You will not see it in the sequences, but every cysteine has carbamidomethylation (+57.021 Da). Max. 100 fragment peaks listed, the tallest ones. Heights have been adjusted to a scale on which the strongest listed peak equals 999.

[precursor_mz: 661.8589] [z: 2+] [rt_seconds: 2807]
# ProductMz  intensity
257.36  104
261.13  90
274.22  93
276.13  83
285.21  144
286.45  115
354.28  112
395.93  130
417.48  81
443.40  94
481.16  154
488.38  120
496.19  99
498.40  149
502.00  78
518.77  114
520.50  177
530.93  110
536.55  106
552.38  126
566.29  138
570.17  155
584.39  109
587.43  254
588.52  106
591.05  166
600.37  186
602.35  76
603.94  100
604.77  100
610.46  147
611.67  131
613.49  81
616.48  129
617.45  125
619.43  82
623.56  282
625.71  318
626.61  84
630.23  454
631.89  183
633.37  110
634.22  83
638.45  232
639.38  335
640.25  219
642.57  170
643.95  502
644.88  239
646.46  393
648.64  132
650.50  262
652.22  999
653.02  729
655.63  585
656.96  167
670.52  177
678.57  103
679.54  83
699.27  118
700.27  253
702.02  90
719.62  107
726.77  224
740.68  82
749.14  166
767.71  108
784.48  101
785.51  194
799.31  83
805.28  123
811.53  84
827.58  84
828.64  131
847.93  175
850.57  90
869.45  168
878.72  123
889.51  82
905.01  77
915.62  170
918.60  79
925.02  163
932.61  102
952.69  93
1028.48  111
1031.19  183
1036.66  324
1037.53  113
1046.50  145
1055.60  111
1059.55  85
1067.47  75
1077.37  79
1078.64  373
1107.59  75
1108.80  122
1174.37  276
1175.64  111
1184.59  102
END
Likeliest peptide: FPYSQLVEIAR [99%]
Modified residues: none
Error: +0.2 ppm
Cleavages seen: 7 of 10
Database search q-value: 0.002
Peak annotations:
- 1078.64: y9
- 587.43: y5
- 915.62: y8
- 828.64: y7
- 488.38: y4
- 1175.64: y10
- 588.52: y5 13C
- 1059.55: b9-H2O
- 1077.37: b9

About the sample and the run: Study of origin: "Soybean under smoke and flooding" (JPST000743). Sample conditions: organism: Glycine max. The proteins were cleaved with trypsin. Source instrument: LTQ Orbitrap. MS2 resolution: low (0.5 m/z tolerance).